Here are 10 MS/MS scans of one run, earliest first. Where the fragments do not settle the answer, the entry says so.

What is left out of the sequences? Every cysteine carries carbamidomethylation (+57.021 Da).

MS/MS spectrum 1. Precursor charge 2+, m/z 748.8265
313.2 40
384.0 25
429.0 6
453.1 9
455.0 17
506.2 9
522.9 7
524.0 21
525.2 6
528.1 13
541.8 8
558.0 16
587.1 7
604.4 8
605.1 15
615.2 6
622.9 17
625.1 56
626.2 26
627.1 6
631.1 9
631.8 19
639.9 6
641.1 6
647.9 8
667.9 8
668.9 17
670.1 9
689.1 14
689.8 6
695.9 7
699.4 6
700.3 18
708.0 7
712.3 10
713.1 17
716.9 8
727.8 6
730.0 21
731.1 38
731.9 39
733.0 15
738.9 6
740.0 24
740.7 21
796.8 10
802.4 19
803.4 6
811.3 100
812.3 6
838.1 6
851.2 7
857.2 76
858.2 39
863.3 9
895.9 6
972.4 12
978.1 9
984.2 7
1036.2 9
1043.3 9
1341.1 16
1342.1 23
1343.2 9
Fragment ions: {"453.1": "y4", "740.0": "parent-H2O(2+)", "863.3": "y8"}
Sequences that fit:
1. GCATEDGHSEIAIH (confidence 0.40)

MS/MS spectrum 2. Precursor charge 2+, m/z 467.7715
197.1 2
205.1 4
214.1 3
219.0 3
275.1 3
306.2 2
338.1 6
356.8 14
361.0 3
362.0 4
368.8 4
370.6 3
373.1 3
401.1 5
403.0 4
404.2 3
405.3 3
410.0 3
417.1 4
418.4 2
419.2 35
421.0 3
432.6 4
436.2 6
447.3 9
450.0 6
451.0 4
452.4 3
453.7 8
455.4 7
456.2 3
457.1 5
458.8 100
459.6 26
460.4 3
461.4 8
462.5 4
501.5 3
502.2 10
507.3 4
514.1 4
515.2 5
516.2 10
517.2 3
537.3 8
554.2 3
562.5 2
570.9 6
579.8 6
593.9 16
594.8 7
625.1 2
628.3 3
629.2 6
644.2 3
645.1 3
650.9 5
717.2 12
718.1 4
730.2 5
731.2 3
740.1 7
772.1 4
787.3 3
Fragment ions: {"205.1": "b2", "275.1": "y3", "356.8": "y7-H2O(2+)", "401.1": "b4-H2O", "403.0": "y4", "419.2": "b4", "458.8": "parent-H2O(2+)", "514.1": "b5-H2O", "516.2": "y5", "517.2": "y5 M+1", "629.2": "y6", "717.2": "b7", "718.1": "b7 M+1", "730.2": "y7", "731.2": "y7 M+1", "787.3": "y8"}
Sequences that fit:
1. FGTILQGAK (confidence 0.90)
Mods: none
Precursor mass error: +0.1 ppm

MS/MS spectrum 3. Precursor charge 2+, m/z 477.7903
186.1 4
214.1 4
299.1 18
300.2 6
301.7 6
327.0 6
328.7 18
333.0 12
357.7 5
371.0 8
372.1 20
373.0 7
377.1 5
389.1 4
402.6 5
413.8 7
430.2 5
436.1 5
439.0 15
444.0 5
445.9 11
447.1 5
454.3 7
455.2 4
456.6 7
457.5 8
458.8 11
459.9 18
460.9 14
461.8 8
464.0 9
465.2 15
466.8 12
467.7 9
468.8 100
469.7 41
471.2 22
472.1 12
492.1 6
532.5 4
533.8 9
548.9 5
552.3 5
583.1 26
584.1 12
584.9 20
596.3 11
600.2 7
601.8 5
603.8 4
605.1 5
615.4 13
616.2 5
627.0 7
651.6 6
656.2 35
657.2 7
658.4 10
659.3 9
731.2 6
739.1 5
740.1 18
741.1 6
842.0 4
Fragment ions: nothing assigned
Sequences that fit: not identified

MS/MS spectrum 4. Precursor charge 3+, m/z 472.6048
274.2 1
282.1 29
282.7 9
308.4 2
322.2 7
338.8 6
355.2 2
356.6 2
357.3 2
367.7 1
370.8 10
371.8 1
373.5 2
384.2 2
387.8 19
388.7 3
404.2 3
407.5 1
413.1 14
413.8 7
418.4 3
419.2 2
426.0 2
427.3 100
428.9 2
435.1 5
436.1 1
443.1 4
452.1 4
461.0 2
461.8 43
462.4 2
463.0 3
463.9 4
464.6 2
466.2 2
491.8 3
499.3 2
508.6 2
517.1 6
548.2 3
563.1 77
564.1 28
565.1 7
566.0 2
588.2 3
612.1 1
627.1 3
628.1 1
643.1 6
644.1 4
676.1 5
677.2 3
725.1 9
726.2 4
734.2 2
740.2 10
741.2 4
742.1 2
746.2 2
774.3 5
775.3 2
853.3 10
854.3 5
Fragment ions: {"282.1": "y4(2+)", "370.8": "b7(2+)", "427.3": "b8(2+)", "466.2": "y3", "563.1": "y4", "564.1": "y4 M+1", "627.1": "b6", "628.1": "b6 M+1", "676.1": "y5", "677.2": "y5 M+1", "740.2": "b7", "741.2": "b7 M+1", "853.3": "b8", "854.3": "b8 M+1"}
Sequences that fit:
1. KAALDQLLPYQR (confidence 0.75)

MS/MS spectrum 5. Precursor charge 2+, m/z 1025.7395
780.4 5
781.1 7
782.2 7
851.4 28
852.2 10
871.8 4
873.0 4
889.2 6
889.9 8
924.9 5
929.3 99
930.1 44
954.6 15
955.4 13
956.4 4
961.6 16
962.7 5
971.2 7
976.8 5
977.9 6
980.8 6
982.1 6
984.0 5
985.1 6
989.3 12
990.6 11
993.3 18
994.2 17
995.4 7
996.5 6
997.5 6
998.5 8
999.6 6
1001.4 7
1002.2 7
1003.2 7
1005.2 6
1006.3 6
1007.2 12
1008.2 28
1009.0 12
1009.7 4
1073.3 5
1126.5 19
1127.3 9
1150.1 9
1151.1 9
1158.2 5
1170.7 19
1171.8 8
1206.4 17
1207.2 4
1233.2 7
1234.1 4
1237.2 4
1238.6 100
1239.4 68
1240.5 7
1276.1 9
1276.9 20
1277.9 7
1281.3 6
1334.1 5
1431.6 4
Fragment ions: nothing assigned
Sequences that fit: unknown

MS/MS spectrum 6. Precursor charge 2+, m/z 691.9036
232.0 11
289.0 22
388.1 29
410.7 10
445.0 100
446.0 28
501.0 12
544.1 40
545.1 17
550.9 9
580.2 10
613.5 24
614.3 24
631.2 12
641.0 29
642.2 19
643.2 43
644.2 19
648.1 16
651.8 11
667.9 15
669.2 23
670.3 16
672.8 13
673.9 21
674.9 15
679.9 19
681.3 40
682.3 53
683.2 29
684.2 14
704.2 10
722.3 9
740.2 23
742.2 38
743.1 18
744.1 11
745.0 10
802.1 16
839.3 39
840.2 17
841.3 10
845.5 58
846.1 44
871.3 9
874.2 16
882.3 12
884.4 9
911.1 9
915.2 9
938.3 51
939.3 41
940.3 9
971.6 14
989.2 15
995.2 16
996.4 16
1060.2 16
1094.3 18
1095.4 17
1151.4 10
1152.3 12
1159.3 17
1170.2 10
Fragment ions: {"232.0": "y2", "289.0": "y3", "388.1": "y4", "445.0": "y5", "446.0": "y5 M+1", "544.1": "y6", "545.1": "y6 M+1", "641.0": "b6", "643.2": "y7", "644.2": "y7 M+1", "722.3": "b7-H2O", "740.2": "b7", "742.2": "y8", "743.1": "y8 M+1", "839.3": "b8", "840.2": "b8 M+1", "938.3": "b9", "995.2": "b10", "1094.3": "b11", "1151.4": "b12"}
Sequences that fit:
1. VLEADIVVVGVGGR (confidence 0.90)
Mods: none
Precursor mass error: -0.2 ppm

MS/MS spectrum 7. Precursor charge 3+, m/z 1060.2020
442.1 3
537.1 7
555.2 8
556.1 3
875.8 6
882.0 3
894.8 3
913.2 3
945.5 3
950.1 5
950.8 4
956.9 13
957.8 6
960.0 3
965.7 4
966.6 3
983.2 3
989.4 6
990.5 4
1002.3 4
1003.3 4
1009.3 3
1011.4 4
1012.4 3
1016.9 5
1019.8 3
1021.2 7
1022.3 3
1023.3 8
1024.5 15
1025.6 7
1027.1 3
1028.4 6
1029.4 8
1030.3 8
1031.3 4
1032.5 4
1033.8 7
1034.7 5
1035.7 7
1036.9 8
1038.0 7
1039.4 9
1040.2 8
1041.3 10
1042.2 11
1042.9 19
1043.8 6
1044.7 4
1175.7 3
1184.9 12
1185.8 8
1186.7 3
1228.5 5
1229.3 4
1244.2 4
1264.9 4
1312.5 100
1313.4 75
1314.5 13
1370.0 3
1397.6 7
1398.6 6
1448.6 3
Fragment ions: {"1035.7": "b12", "1184.9": "y23(2+)", "1312.5": "y26(2+)"}
Sequences that fit:
1. VIATGLPASPGAAVGQVVFSADDAEEWHAQGK (confidence 0.85)
Mods: none
Precursor mass error: +3.5 ppm

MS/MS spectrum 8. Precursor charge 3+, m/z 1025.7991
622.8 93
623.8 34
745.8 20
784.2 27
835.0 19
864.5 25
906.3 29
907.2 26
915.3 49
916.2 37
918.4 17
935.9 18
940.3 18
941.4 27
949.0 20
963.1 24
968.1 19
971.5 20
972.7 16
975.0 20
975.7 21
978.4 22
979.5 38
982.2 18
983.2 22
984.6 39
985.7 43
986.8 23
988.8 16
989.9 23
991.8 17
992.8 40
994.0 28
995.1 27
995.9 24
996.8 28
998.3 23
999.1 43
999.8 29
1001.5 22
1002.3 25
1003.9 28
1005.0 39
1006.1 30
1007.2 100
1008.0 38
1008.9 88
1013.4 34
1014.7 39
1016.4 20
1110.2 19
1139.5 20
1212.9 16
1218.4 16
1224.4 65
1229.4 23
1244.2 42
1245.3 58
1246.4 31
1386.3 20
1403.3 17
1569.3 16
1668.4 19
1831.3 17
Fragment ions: nothing assigned
Sequences that fit: no reliable match

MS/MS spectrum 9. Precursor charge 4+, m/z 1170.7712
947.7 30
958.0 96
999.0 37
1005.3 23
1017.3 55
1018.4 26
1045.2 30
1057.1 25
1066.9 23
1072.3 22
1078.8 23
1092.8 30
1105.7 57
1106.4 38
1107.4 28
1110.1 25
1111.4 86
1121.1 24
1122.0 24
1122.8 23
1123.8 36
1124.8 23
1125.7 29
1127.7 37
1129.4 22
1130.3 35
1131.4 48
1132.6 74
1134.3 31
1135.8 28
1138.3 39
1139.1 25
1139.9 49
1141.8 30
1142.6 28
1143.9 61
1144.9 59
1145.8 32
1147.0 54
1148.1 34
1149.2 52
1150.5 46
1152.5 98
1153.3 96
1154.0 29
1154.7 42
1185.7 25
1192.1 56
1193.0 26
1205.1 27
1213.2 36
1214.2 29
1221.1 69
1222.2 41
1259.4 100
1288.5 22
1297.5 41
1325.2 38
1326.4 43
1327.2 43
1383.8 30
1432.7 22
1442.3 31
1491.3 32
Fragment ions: nothing assigned
Sequences that fit: unknown

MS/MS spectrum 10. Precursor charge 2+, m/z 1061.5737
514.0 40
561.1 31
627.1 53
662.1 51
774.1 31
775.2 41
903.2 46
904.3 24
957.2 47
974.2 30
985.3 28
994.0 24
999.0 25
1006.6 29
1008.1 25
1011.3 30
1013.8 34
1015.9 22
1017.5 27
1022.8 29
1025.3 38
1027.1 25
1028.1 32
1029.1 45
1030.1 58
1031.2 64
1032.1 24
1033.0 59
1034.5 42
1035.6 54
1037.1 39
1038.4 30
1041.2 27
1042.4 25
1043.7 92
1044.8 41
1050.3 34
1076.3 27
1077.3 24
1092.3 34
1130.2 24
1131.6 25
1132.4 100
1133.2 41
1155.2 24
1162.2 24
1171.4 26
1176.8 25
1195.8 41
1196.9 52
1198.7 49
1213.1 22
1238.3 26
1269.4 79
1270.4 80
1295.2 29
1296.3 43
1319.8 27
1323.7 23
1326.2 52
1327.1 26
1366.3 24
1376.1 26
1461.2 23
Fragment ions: {"561.1": "y5", "662.1": "y6", "775.2": "y7", "903.2": "y8", "904.3": "y8 M+1", "974.2": "y9", "1238.3": "y11"}
Sequences that fit:
1. ISLVEALTGYTAQITTLDGR (confidence 0.90)
Mods: none
Precursor mass error: +0.5 ppm

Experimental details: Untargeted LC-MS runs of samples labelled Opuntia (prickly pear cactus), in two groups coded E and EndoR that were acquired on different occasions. Proteins were digested with trypsin. Peptides were fragmented with CID. Fragments were measured at unit resolution, so match them within 0.5 m/z.